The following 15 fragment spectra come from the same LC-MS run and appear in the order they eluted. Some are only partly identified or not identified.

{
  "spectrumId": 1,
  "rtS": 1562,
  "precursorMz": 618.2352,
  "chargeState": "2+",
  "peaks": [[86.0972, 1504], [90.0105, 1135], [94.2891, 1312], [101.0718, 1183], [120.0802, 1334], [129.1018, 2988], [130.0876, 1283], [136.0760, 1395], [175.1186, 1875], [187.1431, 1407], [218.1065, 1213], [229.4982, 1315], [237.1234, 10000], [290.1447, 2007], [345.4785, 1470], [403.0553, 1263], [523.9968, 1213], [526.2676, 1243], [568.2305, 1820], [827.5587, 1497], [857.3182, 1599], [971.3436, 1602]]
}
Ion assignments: 175.1186 (y1) | 290.1447 (y2) | 568.2305 (y4) | 857.3182 (y6) | 971.3436 (y7) | 237.1234 (a2) | 136.0760 (Y immonium)
Candidate: TYNC(cam)EYDDR - 95%

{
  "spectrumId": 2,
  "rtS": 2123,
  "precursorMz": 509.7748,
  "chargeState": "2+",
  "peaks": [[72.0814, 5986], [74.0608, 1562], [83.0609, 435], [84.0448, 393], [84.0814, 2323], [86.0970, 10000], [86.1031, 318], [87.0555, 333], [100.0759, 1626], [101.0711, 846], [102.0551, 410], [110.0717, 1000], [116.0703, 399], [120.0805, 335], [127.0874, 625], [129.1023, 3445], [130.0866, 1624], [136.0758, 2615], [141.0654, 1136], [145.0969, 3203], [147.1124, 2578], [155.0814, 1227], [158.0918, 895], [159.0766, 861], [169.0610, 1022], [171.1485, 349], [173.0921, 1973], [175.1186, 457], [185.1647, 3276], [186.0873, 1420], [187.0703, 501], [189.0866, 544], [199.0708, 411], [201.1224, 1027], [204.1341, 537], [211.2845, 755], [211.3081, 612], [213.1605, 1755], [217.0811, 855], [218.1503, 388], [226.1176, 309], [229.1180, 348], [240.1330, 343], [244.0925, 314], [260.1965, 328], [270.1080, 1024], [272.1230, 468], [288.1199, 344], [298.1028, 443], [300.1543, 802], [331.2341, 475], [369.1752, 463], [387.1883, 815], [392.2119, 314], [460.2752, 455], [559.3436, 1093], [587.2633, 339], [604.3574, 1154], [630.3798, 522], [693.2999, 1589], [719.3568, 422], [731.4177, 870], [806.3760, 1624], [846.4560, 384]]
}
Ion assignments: 147.1124 (y1) | 260.1965 (y2) | 331.2341 (y3) | 460.2752 (y4) | 559.3436 (y5) | 630.3798 (y6) | 846.4560 (y8) | 173.0921 (b2) | 288.1199 (b3) | 129.1023 (y1-H2O) | 130.0866 (y1-NH3) | 155.0814 (b2-H2O) | 270.1080 (b3-H2O) | 145.0969 (a2) | 189.0866 (internal TD-CO) | 199.0708 (internal TD-H2O) | 201.1224 (internal VE-CO) | 217.0811 (internal TD) | 229.1180 (internal VE) | 300.1543 (internal AVE) | 387.1883 (internal DTAV) | 72.0814 (V immonium) | 74.0608 (T immonium) | 84.0448 (E-H2O immonium) | 84.0814 (K-NH3 immonium) | 86.0970 (L/I immonium) | 102.0551 (E immonium)
Candidate: ATDTAVEAIK - 99%

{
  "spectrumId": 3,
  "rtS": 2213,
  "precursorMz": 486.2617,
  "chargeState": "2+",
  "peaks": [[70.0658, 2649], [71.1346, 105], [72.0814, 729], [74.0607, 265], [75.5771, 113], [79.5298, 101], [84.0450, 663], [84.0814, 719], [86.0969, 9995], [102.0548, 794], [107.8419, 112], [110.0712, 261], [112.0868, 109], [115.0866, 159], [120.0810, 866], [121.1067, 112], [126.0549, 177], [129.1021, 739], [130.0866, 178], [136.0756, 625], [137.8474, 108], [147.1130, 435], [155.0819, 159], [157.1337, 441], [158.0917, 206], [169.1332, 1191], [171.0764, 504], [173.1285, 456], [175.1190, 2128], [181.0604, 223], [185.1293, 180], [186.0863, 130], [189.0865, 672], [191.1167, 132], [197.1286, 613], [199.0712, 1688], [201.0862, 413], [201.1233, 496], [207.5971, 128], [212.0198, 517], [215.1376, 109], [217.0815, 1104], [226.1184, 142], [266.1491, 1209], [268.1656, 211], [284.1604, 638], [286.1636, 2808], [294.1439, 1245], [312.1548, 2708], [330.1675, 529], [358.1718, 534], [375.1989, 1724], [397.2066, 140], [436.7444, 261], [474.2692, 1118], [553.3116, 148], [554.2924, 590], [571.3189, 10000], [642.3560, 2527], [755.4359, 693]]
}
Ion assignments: 175.1190 (y1) | 375.1989 (y3) | 474.2692 (y4) | 571.3189 (y5) | 286.1636 (y5(2+)) | 642.3560 (y6) | 755.4359 (y7) | 217.0815 (b2) | 330.1675 (b3) | 158.0917 (y1-NH3) | 358.1718 (y3-NH3) | 553.3116 (y5-H2O) | 554.2924 (y5-NH3) | 199.0712 (b2-H2O) | 312.1548 (b3-H2O) | 102.0548 (a1) | 189.0865 (a2) | 157.1337 (internal LA-CO) | 169.1332 (internal PV-CO) | 173.1285 (internal SL-CO) | 185.1293 (internal LA) | 197.1286 (internal PV) | 201.0862 (internal AE) | 201.1233 (internal SL) | 268.1656 (internal APV) | 397.2066 (internal PVAE) | 70.0658 (P immonium) | 72.0814 (V immonium) | 84.0450 (E-H2O immonium) | 86.0969 (L/I immonium) | 112.0868 (R-NH3 immonium)
Candidate: ESLAPVAER - 95%

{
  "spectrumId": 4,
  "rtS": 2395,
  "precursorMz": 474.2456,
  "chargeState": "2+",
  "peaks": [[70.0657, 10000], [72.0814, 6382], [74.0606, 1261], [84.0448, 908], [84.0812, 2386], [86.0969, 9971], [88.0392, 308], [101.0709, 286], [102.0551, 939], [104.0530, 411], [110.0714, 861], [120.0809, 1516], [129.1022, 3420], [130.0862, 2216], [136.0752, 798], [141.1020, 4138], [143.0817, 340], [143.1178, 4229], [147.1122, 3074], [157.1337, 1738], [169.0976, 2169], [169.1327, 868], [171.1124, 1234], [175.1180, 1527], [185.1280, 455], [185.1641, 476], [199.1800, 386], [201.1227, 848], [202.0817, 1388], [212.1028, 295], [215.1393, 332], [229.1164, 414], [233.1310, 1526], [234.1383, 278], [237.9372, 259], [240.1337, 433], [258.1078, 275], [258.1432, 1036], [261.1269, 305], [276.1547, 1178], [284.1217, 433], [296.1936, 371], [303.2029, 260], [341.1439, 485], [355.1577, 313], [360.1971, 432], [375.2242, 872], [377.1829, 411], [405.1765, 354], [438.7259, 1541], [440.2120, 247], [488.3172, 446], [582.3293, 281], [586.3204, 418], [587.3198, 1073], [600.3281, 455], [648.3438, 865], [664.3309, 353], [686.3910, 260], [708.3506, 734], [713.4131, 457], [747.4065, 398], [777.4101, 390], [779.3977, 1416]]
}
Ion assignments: no assignments
Candidate: unknown

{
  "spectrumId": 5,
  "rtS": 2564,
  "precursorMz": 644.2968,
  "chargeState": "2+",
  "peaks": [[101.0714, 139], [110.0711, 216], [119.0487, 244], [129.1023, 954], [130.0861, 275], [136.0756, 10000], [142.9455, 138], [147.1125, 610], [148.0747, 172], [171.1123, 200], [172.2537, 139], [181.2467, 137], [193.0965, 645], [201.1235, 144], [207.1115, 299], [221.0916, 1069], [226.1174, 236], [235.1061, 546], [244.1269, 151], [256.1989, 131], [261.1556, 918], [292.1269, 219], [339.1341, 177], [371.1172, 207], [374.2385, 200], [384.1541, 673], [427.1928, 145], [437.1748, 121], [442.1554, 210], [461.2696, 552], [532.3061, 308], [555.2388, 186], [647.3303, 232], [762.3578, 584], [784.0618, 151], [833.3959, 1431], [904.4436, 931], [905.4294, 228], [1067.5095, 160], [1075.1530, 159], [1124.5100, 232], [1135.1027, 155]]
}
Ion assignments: no assignments
Candidate: unknown

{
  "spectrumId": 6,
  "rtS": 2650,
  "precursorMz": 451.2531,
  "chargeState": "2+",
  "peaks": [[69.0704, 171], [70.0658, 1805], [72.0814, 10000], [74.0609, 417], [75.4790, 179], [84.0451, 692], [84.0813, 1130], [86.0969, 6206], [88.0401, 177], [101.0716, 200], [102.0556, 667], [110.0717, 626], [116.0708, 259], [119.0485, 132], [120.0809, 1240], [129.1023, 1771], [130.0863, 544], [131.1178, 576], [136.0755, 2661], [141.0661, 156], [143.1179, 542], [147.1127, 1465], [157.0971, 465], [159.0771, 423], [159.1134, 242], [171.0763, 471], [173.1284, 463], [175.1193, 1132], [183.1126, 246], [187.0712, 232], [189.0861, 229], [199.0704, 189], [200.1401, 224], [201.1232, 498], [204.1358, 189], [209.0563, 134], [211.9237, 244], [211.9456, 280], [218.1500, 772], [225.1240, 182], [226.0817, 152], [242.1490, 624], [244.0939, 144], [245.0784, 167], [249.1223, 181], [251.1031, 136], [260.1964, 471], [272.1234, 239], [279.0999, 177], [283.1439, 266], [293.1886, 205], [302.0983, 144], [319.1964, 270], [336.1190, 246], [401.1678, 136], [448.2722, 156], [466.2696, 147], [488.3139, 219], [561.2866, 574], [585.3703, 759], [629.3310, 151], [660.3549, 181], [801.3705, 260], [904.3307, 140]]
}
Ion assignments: no assignments
Candidate: not identified

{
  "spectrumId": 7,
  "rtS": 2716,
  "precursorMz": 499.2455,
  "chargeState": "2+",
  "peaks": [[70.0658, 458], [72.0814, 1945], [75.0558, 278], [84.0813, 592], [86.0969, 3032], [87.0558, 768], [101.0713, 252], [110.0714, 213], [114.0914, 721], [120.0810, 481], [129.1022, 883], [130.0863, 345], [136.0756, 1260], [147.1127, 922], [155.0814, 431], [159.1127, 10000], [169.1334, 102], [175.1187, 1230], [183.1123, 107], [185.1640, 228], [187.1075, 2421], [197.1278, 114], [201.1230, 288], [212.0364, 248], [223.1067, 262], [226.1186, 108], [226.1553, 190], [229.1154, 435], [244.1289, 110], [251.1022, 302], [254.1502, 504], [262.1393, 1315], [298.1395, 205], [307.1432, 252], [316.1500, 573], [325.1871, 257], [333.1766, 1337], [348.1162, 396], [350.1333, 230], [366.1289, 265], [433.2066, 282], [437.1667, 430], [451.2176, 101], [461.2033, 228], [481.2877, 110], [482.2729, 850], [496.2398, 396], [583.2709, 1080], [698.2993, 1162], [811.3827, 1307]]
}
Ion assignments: 147.1127 (y1) | 262.1393 (y2) | 496.2398 (y4) | 583.2709 (y5) | 811.3827 (y7) | 187.1075 (b2) | 316.1500 (b3) | 129.1022 (y1-H2O) | 130.0863 (y1-NH3) | 244.1289 (y2-H2O) | 298.1395 (b3-H2O) | 159.1127 (a2) | 350.1333 (internal FSD) | 437.1667 (internal SFSD) | 72.0814 (V immonium) | 84.0813 (K-NH3 immonium) | 120.0810 (F immonium)
Candidate: SVEVSFSDK - 90%

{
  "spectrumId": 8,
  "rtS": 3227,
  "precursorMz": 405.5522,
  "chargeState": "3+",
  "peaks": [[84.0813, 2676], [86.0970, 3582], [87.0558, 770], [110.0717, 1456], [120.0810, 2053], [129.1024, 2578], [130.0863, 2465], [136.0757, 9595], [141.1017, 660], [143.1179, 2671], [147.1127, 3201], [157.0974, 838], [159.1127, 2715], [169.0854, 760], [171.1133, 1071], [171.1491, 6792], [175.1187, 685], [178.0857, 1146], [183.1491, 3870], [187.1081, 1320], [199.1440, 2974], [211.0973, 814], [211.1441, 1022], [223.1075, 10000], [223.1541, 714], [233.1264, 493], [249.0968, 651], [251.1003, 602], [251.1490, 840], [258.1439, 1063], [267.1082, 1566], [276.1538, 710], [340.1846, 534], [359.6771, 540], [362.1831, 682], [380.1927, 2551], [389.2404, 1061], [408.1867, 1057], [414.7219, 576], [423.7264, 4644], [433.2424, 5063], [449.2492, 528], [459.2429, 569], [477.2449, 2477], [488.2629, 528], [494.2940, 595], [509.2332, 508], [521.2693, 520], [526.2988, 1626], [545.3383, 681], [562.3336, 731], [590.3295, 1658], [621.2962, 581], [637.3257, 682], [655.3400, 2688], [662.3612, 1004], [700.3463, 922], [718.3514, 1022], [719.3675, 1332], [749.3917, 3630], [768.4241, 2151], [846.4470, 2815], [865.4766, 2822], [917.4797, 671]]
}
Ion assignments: 147.1127 (y1) | 276.1538 (y2) | 389.2404 (y3) | 526.2988 (y4) | 655.3400 (y5) | 768.4241 (y6) | 865.4766 (y7) | 433.2424 (y7(2+)) | 187.1081 (b2) | 129.1024 (y1-H2O) | 130.0863 (y1-NH3) | 258.1439 (y2-H2O) | 637.3257 (y5-H2O) | 159.1127 (a2) | 340.1846 (internal PIE) | 362.1831 (internal IEH-H2O) | 380.1927 (internal IEH) | 477.2449 (internal PIEH) | 509.2332 (internal EHIE) | 590.3295 (internal PIEHI) | 719.3675 (internal PIEHIE) | 84.0813 (K-NH3 immonium) | 86.0970 (L/I immonium) | 110.0717 (H immonium) | 136.0757 (Y immonium)
Candidate: VSYPIEHIEK - 99%

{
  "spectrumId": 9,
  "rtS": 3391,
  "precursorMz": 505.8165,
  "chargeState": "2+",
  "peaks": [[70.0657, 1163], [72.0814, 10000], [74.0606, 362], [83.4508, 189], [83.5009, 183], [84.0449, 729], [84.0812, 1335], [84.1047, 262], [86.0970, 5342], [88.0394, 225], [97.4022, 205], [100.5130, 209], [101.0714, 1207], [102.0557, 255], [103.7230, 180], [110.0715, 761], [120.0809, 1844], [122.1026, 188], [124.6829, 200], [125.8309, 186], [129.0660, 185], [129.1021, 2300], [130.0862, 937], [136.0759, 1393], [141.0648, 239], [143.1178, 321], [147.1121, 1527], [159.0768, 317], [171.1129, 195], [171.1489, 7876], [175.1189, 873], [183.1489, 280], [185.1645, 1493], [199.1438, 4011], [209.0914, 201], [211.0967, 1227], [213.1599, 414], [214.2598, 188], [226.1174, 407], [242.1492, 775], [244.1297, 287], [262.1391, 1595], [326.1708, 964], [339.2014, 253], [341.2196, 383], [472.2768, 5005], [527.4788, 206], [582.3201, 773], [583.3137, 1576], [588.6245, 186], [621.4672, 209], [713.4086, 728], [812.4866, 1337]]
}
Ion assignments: 147.1121 (y1) | 262.1391 (y2) | 472.2768 (y4) | 812.4866 (y7) | 199.1438 (b2) | 129.1021 (y1-H2O) | 130.0862 (y1-NH3) | 244.1297 (y2-H2O) | 582.3201 (y5-H2O) | 583.3137 (y5-NH3) | 171.1489 (a2) | 185.1645 (internal VI-CO) | 213.1599 (internal VI) | 226.1174 (internal QP) | 242.1492 (internal IQ) | 326.1708 (internal PID) | 339.2014 (internal IQP) | 341.2196 (internal VIQ) | 70.0657 (P immonium) | 72.0814 (V immonium) | 84.0449 (Q-NH3 immonium) | 84.0812 (K-NH3 immonium) | 86.0970 (L/I immonium) | 88.0394 (D immonium) | 101.0714 (Q immonium)
Candidate: VVVIQPIDK - 85%; else anything else - 15%

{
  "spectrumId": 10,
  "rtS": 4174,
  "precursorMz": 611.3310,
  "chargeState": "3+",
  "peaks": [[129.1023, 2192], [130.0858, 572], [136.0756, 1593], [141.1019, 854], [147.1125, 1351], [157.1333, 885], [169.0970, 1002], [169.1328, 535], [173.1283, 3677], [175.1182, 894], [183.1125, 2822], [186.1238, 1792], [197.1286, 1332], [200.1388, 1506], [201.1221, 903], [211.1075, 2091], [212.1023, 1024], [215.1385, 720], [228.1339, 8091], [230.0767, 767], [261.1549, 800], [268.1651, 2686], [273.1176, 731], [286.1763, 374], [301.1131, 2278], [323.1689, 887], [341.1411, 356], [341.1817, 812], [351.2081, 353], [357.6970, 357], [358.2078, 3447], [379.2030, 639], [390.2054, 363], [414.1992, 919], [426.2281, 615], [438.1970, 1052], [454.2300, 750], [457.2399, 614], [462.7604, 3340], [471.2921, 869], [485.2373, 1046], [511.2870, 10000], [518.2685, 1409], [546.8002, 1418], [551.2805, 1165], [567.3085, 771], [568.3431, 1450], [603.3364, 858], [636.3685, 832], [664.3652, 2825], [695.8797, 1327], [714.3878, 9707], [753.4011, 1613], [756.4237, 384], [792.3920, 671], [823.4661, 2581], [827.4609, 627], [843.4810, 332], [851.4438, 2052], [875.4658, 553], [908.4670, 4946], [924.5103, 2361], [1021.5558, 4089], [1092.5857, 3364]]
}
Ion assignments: 147.1125 (y1) | 908.4670 (y8) | 228.1339 (b2) | 357.6970 (b7(2+)) | 827.4609 (b8) | 924.5103 (b9) | 462.7604 (b9(2+)) | 1021.5558 (b10) | 511.2870 (b10(2+)) | 129.1023 (y1-H2O) | 130.0858 (y1-NH3) | 211.1075 (b2-NH3) | 200.1388 (a2) | 173.1283 (internal LS-CO) | 183.1125 (internal LS-H2O) | 201.1221 (internal LS) | 358.2078 (internal AASK) | 136.0756 (Y immonium)
Candidate: NLEAASKLPPTYAELSK - 30%; else anything else - 70%

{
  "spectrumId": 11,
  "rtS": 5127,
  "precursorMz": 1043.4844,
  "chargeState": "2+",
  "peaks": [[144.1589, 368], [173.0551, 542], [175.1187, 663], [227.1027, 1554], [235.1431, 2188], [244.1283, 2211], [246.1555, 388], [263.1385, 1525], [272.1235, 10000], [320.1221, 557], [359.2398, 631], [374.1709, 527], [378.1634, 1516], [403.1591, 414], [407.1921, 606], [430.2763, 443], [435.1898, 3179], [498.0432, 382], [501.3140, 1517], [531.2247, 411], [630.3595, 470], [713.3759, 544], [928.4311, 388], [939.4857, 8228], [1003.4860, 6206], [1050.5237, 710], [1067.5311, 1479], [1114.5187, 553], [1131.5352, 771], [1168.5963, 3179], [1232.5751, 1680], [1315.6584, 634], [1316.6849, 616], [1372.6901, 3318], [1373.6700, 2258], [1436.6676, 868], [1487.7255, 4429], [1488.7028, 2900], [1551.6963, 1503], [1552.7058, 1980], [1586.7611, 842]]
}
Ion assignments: no assignments
Candidate: no confident match

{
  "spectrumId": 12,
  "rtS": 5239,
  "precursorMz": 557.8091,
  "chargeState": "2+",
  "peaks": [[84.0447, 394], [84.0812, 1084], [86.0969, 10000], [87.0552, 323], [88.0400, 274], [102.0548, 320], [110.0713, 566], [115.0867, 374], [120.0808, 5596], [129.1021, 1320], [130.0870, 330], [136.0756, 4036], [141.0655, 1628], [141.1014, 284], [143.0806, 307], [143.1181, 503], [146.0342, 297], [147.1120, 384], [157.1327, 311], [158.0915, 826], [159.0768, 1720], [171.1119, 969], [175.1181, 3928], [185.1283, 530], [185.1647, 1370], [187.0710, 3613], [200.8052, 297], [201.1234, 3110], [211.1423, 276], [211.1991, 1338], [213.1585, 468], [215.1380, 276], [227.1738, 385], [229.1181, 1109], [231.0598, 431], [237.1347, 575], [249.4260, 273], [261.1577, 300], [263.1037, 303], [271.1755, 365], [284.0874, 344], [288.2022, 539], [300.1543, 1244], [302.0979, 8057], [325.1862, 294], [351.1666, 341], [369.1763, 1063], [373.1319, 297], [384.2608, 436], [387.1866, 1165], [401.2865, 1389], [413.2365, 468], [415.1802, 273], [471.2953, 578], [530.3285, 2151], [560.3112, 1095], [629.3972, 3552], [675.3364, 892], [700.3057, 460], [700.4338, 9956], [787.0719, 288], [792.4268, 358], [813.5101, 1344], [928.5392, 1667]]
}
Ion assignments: 175.1181 (y1) | 288.2022 (y2) | 401.2865 (y3) | 530.3285 (y4) | 629.3972 (y5) | 700.4338 (y6) | 813.5101 (y7) | 928.5392 (y8) | 187.0710 (b2) | 302.0979 (b3) | 415.1802 (b4) | 158.0915 (y1-NH3) | 271.1755 (y2-NH3) | 384.2608 (y3-NH3) | 284.0874 (b3-H2O) | 159.0768 (a2) | 387.1866 (a4) | 143.1181 (internal AV-CO) | 157.1327 (internal IA-CO) | 171.1119 (internal AV) | 185.1283 (internal IA) | 201.1234 (internal DI-CO) | 227.1738 (internal LL) | 229.1181 (internal DI) | 231.0598 (internal DD) | 300.1543 (internal DIA) | 413.2365 (internal IAVE) | 84.0447 (E-H2O immonium) | 86.0969 (L/I immonium) | 88.0400 (D immonium) | 102.0548 (E immonium)
Candidate: ADDIAVELLR - 99%

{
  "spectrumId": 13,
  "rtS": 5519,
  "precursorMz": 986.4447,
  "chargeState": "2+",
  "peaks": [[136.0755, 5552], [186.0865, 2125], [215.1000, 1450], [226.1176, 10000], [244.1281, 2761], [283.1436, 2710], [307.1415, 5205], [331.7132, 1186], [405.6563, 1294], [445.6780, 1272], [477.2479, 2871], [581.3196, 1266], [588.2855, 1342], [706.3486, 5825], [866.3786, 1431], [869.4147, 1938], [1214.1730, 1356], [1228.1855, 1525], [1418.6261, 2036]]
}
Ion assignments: 307.1415 (y2) | 477.2479 (y4) | 706.3486 (y6) | 869.4147 (y7) | 1418.6261 (y12) | 244.1281 (b3) | 588.2855 (y5-NH3) | 226.1176 (b3-H2O) | 186.0865 (internal QG) | 136.0755 (Y immonium)
Candidate: GSVFYDGTEFYTQGIC(cam)K - 90%

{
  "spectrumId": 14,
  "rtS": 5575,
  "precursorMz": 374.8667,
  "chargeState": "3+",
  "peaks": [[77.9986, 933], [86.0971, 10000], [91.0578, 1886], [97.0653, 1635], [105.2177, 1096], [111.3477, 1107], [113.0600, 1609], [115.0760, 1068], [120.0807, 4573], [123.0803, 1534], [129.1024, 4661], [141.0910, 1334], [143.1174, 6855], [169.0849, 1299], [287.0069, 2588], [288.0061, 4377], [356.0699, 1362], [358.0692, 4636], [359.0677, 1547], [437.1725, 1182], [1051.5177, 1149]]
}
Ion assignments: no assignments
Candidate: not identified

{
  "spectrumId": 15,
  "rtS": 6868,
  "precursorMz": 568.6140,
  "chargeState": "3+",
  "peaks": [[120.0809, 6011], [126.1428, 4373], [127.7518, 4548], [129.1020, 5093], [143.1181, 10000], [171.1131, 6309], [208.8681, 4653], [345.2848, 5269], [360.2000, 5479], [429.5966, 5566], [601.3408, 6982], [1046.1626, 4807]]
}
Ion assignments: 360.2000 (y3) | 601.3408 (y6) | 171.1131 (b2) | 143.1181 (a2)
Candidate: AVEDMIEDISGALANR - 60%; else anything else - 40%

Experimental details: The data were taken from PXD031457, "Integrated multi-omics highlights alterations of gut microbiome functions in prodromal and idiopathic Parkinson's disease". Recorded for this sample: organism: human gut metagenome; material: feces. The enzyme used for digestion was trypsin. Acquired on Q Exactive HF.